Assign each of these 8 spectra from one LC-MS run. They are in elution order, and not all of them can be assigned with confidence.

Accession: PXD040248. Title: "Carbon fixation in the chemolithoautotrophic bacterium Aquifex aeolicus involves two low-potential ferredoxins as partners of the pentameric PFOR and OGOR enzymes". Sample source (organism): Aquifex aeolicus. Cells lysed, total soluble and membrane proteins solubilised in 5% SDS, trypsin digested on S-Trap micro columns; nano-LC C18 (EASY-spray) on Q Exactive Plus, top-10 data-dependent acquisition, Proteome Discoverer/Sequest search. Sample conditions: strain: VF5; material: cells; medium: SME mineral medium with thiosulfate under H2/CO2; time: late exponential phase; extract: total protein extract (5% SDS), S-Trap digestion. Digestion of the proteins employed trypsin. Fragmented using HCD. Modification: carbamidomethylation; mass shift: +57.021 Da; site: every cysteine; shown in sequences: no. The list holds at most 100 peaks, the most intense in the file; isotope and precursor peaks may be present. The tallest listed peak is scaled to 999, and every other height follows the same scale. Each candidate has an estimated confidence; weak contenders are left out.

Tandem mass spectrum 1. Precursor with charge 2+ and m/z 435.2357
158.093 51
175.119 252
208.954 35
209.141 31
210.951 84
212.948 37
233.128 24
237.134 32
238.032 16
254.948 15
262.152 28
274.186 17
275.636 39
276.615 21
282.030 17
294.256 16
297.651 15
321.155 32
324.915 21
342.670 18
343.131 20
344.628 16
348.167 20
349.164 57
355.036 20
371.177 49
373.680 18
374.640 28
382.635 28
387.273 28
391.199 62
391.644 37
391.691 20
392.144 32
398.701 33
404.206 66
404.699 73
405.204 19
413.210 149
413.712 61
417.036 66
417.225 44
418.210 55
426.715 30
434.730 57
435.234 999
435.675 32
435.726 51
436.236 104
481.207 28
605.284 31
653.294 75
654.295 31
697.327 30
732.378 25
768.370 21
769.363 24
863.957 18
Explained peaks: no ion series assigned
Likeliest peptide: no confident match

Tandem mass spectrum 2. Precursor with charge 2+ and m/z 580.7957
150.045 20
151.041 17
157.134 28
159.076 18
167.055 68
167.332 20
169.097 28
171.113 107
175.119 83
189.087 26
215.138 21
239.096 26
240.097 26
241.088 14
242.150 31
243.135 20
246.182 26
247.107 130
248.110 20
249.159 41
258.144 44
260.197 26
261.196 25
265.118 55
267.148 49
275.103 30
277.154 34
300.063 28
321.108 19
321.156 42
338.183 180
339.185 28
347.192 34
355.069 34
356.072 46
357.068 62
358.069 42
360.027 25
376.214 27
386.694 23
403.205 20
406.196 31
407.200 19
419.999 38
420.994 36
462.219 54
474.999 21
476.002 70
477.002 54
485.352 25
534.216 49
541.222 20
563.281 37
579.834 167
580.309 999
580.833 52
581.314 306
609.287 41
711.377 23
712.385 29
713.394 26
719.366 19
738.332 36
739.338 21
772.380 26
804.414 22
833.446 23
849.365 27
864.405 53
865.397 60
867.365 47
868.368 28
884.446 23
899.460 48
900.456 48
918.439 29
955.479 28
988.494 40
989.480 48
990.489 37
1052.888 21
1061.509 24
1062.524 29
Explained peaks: no ion series assigned
Likeliest peptide: no reliable match

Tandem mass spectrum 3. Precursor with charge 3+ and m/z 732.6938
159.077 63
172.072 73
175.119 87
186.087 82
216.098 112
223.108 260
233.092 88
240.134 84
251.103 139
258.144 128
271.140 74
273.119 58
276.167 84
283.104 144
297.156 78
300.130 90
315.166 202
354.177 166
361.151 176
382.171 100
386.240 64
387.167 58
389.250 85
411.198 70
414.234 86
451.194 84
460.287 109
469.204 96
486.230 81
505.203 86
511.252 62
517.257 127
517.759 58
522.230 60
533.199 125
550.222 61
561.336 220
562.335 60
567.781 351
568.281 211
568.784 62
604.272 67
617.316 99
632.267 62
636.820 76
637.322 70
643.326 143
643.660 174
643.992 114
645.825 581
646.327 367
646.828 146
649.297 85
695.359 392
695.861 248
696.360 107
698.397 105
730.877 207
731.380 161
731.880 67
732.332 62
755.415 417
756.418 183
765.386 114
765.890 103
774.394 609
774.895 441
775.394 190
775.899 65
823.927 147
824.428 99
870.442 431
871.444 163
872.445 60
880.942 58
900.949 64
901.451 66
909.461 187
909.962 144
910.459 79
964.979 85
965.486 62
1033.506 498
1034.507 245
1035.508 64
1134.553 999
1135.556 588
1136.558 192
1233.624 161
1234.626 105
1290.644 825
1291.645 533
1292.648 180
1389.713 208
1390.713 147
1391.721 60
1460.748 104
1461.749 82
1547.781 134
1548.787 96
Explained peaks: no ion series assigned
Likeliest peptide: unassigned

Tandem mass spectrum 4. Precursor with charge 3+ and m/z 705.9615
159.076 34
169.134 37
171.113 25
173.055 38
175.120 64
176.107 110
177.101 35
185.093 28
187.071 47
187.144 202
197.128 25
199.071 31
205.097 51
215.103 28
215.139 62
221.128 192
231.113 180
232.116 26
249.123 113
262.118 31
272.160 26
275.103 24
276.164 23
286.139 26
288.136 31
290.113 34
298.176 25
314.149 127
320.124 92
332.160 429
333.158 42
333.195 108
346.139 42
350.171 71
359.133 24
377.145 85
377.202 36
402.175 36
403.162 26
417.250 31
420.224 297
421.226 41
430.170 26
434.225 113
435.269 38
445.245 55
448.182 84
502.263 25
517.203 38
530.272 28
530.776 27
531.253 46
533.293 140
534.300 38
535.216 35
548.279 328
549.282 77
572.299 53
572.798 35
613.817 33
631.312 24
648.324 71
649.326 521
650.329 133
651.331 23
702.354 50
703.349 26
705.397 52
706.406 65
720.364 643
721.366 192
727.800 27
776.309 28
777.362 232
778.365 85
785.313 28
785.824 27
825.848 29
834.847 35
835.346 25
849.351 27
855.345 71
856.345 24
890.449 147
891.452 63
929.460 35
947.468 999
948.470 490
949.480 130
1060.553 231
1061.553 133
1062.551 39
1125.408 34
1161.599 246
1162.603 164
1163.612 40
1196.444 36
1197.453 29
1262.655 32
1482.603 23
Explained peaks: no ion series assigned
Likeliest peptide: no reliable match
Some peaks fit a peptide that may have been co-isolated: FTTIGIEDVGTEK (2+, m/z 705.36): b2 at 249.12, b3 at 350.17, y3 at 377.20, y4 at 434.23, y5 at 533.29, y6 at 648.32, y7 at 777.36, y8 at 890.45, y9 at 947.47, y10 at 1060.55, y11 at 1161.60, y12 at 1262.66

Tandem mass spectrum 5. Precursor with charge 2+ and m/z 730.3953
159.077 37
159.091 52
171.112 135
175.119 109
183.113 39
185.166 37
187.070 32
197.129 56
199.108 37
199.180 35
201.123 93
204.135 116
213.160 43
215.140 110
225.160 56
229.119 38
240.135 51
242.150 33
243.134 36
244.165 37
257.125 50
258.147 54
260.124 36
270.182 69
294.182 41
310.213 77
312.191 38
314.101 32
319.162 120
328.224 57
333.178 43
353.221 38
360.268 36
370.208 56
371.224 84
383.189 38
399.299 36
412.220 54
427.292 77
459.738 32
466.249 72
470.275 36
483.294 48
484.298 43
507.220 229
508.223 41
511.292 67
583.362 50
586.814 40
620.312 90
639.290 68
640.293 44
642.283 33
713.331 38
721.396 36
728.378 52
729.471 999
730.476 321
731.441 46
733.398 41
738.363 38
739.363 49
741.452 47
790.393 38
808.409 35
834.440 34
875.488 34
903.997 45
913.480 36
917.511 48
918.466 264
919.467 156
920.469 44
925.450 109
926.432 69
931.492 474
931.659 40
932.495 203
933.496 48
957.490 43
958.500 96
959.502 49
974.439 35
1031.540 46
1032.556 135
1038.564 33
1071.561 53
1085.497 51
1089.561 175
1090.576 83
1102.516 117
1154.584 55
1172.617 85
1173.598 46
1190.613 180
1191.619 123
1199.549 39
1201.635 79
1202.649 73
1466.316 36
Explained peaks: no ion series assigned
Likeliest peptide: none found

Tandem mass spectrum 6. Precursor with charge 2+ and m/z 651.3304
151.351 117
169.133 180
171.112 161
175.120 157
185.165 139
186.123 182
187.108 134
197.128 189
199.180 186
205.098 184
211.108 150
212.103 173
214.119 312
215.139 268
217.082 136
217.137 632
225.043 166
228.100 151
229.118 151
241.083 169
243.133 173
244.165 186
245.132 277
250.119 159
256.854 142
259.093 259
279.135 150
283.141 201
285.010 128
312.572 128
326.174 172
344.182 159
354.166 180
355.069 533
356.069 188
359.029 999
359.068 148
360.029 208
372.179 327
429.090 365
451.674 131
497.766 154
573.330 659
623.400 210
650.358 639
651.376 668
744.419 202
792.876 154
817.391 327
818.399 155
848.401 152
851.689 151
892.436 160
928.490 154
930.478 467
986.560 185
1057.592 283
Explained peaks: no ion series assigned
Likeliest peptide: unknown

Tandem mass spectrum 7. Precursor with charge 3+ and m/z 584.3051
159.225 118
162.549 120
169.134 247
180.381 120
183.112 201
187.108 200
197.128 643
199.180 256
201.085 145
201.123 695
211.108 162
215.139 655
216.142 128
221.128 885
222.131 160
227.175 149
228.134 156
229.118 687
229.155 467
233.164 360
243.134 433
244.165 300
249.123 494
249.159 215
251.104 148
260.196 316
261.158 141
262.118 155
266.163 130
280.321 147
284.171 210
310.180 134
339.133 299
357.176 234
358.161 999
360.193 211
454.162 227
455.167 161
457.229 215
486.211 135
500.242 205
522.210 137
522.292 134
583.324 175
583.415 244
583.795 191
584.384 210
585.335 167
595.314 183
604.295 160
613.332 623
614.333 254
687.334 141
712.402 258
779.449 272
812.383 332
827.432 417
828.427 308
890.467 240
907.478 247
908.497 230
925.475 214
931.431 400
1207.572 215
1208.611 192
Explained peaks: no ion series assigned
Likeliest peptide: unidentified

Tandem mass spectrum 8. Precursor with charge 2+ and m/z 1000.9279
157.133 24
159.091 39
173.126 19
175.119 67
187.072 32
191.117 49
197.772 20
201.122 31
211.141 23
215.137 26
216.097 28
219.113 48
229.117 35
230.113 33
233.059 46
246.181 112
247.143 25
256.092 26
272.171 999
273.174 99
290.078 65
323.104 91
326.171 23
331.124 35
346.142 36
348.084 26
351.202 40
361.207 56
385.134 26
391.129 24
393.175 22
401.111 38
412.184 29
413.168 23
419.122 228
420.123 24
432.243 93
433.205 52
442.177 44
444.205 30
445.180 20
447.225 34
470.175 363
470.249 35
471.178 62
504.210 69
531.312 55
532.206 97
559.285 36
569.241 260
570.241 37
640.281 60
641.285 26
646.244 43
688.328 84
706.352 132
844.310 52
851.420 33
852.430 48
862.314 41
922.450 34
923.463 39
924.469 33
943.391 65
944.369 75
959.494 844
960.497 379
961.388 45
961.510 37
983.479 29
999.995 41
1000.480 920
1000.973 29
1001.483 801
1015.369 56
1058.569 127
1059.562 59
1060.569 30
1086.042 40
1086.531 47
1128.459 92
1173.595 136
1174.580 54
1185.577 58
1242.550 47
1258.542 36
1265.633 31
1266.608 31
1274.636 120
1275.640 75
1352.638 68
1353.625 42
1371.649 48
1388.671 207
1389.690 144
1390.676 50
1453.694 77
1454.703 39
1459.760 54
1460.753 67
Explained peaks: no ion series assigned
Likeliest peptide: unassigned